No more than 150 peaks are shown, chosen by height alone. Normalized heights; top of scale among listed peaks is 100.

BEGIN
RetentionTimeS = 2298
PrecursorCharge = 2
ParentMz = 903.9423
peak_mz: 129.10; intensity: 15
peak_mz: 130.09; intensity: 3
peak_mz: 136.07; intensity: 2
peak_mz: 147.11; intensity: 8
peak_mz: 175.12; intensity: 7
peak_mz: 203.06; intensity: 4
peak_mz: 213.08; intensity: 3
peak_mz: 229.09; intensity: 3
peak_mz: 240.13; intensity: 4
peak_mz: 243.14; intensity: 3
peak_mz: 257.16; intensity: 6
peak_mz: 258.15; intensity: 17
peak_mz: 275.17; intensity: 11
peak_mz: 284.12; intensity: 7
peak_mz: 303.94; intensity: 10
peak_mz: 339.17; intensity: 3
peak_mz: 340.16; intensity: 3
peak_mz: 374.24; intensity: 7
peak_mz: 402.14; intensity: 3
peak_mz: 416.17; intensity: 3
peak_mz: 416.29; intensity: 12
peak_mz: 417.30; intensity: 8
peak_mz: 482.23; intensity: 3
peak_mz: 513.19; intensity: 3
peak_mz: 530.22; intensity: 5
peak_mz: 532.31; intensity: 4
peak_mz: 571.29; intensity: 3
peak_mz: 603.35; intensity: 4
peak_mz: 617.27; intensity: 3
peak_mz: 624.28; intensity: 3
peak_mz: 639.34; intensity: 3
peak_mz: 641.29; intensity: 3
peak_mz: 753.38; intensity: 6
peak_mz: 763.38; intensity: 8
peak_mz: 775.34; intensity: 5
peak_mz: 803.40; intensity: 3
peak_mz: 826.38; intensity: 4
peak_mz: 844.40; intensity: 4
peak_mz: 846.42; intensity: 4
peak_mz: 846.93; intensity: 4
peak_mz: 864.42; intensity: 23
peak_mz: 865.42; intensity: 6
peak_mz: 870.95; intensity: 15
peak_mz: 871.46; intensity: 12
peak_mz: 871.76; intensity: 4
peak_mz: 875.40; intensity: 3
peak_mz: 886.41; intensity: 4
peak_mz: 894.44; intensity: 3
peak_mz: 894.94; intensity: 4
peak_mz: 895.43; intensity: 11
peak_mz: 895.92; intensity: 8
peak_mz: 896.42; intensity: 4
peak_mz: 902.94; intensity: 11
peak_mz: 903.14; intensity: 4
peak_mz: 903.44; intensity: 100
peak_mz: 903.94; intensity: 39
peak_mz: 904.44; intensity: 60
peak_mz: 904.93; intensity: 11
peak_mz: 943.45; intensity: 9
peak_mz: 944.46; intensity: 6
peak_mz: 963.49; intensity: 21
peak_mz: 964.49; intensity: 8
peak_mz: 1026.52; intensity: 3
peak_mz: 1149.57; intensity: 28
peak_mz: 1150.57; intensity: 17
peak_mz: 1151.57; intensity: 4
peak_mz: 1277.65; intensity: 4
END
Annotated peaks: 129.10 y_1-H2O, 130.09 y_1-NH3, 147.11 y_1, 203.06 b_2, 229.09 NN internal, 243.14 NK internal, 257.16 y_2-H2O, 258.15 y_2-NH3, 275.17 y_2, 284.12 b_3-H2O, 374.24 y_3, 416.17 b_4, 513.19 b_5-NH3, 530.22 b_5, 532.31 y_5, 603.35 y_6, 639.34 y_11^2, 641.29 b_6-NH3, 753.38 y_13^2, 763.38 y_7, 826.38 b_7-H2O, 844.40 b_7, 846.42 y_15^2, 846.93 y_15^2 M+1, 864.42 y_8, 865.42 y_8 M+1, 894.94 parent-H2O^2, 895.43 parent-NH3^2, 903.94 parent^2, 904.44 parent^2 M+1, 943.45 b_8, 944.46 b_8 M+1, 963.49 y_9, 964.49 y_9 M+1, 1149.57 y_10, 1150.57 y_10 M+1, 1151.57 y_10 M+2, 1277.65 y_11
Top hit: DSVNNKWVTC(+57.02)ASAVQK (99%)
Elemental formula: C76H123N23O26S; Precursor mass error: -1.7 ppm; Matched intensity: 59%; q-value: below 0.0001; Organism: Mus musculus; Order not fixed by the main ion series: S12-A13

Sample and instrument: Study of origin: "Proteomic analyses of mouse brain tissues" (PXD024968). Derived from Mus musculus. The protein sample was treated with trypsin for digestion. Recorded with HCD fragmentation (instrument: Q Exactive HF).